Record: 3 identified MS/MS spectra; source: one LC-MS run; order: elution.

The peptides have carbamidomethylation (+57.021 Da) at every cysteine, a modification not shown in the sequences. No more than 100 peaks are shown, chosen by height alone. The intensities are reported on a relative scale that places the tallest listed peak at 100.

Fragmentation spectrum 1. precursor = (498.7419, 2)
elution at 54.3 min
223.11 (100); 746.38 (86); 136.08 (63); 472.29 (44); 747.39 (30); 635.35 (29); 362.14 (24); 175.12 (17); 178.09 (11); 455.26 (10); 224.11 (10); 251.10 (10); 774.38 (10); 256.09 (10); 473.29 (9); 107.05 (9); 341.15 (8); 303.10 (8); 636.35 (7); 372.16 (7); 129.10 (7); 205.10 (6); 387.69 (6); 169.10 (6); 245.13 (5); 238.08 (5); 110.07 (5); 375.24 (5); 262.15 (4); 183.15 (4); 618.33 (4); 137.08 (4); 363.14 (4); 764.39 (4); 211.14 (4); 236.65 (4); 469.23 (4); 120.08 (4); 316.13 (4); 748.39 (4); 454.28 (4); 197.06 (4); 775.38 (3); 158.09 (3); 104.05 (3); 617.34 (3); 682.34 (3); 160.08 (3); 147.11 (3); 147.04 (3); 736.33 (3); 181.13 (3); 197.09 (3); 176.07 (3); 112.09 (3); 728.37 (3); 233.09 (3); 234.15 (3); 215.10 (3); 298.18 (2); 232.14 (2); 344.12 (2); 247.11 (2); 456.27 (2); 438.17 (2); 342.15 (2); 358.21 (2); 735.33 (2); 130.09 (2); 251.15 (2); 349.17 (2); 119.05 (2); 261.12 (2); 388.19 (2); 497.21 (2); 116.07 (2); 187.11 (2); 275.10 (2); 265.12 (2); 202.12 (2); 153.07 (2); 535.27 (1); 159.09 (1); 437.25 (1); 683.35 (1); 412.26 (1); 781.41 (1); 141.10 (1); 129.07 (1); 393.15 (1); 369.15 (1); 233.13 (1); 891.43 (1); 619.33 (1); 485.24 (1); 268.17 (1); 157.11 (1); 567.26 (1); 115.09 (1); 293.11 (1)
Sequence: SYE(-h2o)YPLSR [90%]
Mods: dehydration on E3
Chemical formula: C46H65N11O14
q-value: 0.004
Residues the ladder does not order: S1-Y2
Identified fragments: imm R-NH3 at 112.09, imm Y at 136.08, imm Y 13C at 137.08, y(1)-H2O at 157.11, y(1)-NH3 at 158.09, y(1) at 175.12, PL-CO internal at 183.15, PL internal at 211.14, a(2) at 223.11, a(2) 13C at 224.11, b(2)-H2O at 233.09, YP-CO internal at 233.13, y(4) 2+ at 236.65, y(2)-NH3 at 245.13, YE(-h2o)-CO internal at 247.11, b(2) at 251.10, YP internal at 261.12, y(2) at 262.15, YE(-h2o) internal at 275.10, PLS internal at 298.18, b(3)-H2O at 344.12, y(3)-NH3 at 358.21, b(3) at 362.14, b(3) 13C at 363.14, E(-h2o)YP internal at 372.16, y(3) at 375.24, YE(-h2o)Y internal at 438.17, y(4)-H2O at 454.28, y(4)-NH3 at 455.26, y(4)-NH3 13C at 456.27, y(4) at 472.29, y(4) 13C at 473.29, E(-h2o)YPL internal at 485.24, y(5)-H2O at 617.34, y(5)-NH3 at 618.33, y(5)-NH3 13C at 619.33, y(5) at 635.35, y(5) 13C at 636.35, y(6)-H2O at 728.37, y(6) at 746.38, y(6) 13C at 747.39, y(6) 13C2 at 748.39, y(7)-H2O at 891.43

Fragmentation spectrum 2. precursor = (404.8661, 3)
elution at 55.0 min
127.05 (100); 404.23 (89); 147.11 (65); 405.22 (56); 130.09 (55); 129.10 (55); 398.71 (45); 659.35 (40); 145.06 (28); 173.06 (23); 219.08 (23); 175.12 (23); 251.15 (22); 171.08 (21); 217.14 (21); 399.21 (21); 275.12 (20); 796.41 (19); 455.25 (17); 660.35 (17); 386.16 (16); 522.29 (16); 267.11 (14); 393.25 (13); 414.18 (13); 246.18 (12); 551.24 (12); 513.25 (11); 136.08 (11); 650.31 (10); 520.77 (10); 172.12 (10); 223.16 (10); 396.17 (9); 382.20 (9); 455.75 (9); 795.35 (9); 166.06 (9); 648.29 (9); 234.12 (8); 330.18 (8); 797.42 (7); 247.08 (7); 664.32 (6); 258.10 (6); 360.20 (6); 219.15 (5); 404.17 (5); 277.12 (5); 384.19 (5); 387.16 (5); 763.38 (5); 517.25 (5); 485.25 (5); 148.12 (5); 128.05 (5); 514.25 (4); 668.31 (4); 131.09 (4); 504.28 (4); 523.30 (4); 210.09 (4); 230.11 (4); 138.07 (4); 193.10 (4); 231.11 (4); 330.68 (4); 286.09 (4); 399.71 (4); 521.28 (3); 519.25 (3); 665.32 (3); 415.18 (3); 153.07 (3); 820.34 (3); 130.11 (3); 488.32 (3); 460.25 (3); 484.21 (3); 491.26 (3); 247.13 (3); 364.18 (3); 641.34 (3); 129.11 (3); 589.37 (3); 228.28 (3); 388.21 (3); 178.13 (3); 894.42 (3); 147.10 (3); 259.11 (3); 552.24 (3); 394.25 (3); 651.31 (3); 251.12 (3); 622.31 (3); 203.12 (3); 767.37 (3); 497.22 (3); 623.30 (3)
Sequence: GDMLHHEFVK [99%]
Mods: none
Chemical formula: C54H81N15O15S
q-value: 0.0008
Residues the ladder does not order: G1-D2
Identified fragments: y(1)-H2O at 129.10, y(1)-NH3 at 130.09, y(1)-H2O 13C at 130.11, y(1)-NH3 13C at 131.09, a(2) at 145.06, y(1) at 147.11, y(1) 13C at 148.12, b(2) at 173.06, y(2) at 246.18, b(3)-H2O at 286.09, y(5) 2+ at 330.18, y(5) 2+ 13C at 330.68, HHE-H2O internal at 386.16, HHE-H2O internal 13C at 387.16, LHH internal at 388.21, y(3) at 393.25, y(3) 13C at 394.25, HEF-H2O internal at 396.17, y(6) 2+ at 398.71, y(6) 2+ 13C at 399.21, y(6) 2+ 13C2 at 399.71, HHE internal at 404.17, HEF internal at 414.18, HEF internal 13C at 415.18, y(7) 2+ at 455.25, y(7) 2+ 13C at 455.75, b(8) 2+ at 484.21, DMLH internal at 497.22, y(4)-H2O at 504.28, HEFV internal at 513.25, HEFV internal 13C at 514.25, LHHE internal at 517.25, MLHH internal at 519.25, y(8) 2+ at 520.77, y(8) 2+ 13C at 521.28, y(4) at 522.29, y(4) 13C at 523.30, HHEF internal at 551.24, HHEF internal 13C at 552.24, y(5)-H2O at 641.34, y(5) at 659.35, y(5) 13C at 660.35, y(6) at 796.41, b(7) at 820.34

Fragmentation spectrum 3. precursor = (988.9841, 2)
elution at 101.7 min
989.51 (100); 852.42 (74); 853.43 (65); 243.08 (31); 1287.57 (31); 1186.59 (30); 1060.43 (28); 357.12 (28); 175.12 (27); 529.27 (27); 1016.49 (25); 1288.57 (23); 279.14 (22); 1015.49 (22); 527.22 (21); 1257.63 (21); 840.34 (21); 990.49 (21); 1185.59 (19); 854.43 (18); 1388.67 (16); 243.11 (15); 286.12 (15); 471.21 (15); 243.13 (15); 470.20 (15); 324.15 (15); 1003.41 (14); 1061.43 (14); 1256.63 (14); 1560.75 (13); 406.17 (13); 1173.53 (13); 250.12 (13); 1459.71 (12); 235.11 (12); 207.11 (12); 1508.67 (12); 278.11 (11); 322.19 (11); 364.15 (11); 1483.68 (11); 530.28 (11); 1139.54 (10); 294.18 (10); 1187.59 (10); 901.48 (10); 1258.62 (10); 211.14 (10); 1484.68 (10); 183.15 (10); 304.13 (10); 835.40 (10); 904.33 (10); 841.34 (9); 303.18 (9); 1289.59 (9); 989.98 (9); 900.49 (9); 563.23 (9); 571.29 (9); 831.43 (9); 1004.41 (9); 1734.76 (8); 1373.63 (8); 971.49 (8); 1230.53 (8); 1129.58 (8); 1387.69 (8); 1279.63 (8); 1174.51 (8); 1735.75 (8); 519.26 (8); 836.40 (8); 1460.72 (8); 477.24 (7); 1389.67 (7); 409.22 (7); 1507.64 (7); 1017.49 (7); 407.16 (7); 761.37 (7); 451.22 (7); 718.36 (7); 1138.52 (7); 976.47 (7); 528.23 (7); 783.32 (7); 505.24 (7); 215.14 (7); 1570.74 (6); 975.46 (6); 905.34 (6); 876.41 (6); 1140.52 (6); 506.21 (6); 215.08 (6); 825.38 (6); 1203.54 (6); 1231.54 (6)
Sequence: MTALTAMAGLYPPEPEQR picked at isotope +1 [99%]
Mods: none
Chemical formula: C86H138N22O27S2
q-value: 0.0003
Residues the ladder does not order: M1-A3, L4-M7, G9-L10, P12-E14, P15-E16
Identified fragments: y(1) at 175.12, b(2)-H2O at 215.08, b(3)-H2O at 286.12, y(2) at 303.18, b(3) at 304.13, y(4) at 529.27, y(4) 13C at 530.28, b(6)-H2O at 571.29, y(7)-NH3 at 835.40, y(7)-NH3 13C at 836.40, y(7) at 852.42, y(7) 13C at 853.43, y(7) 13C2 at 854.43, y(8) at 1015.49, y(8) 13C at 1016.49, y(8) 13C2 at 1017.49, y(10) at 1185.59, y(10) 13C at 1186.59, y(10) 13C2 at 1187.59, y(11) at 1256.63, y(11) 13C at 1257.63

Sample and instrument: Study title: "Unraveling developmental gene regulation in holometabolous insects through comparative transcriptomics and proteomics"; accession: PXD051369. The sample comes from Bombyx mori. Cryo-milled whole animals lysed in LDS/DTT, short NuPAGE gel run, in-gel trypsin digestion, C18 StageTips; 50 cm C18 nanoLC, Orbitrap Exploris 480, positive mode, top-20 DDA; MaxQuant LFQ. Digestion enzyme: trypsin. Instrument and fragmentation method: Orbitrap Exploris 480, HCD.